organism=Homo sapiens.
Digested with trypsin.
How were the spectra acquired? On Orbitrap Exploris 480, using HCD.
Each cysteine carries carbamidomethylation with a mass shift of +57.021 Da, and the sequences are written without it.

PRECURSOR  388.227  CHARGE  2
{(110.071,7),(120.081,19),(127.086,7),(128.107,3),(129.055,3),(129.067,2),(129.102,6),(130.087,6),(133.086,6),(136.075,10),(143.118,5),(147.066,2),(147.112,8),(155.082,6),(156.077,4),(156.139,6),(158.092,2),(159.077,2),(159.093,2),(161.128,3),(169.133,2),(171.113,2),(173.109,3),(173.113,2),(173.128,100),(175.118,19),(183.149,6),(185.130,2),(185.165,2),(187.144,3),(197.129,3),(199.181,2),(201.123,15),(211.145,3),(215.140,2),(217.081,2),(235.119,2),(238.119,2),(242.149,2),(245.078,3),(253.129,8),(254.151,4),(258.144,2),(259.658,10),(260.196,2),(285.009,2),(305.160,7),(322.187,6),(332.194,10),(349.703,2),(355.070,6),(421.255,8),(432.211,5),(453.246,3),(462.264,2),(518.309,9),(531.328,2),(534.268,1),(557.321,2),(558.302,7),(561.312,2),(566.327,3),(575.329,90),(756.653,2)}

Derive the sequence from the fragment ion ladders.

The uncharged mass of the precursor at m/z 388.227 (2+) is 774.439 Da.

y series from the C-terminal end, starting value H2O + H+ (19.018):
y1 175.118: +156.100 = R
y2 322.187: +147.069 = F
y3 421.255: +99.068 = V
y4 518.309: +97.054 = P
y5 575.329: +57.020 = G
From the final y ion to the full peptide (MH+): 200.12 = a mass that would fit L/I + S, or T + V

Beginning at a proton (1.007), read the b ions from the N-terminus:
b2 201.123: +200.116 = a mass that would fit L/I + S, or T + V
b3 258.144: +57.021 = G

Result: [gap 200.116]GPVFR, incomplete where a mass is shown.

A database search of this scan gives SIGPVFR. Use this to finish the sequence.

The gap of 200.116 is SI, calculated 200.116.
The peptide's calculated mass is 774.439 Da.

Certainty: 0.98
Fragment assignments: 120.081 immonium F | 127.086 int(GP-CO) | 143.118 int(IG-CO) | 155.082 int(GP) | 158.092 y1-NH3 | 169.133 int(PV-CO) | 171.113 int(IG) | 173.128 a2 | 175.118 y1 | 197.129 int(PV) | 201.123 b2 | 254.151 int(GPV) | 258.144 b3 | 259.658 y4++ | 305.160 y2-NH3 | 322.187 y2 | 421.255 y3 | 518.309 y4 | 558.302 y5-NH3 | 575.329 y5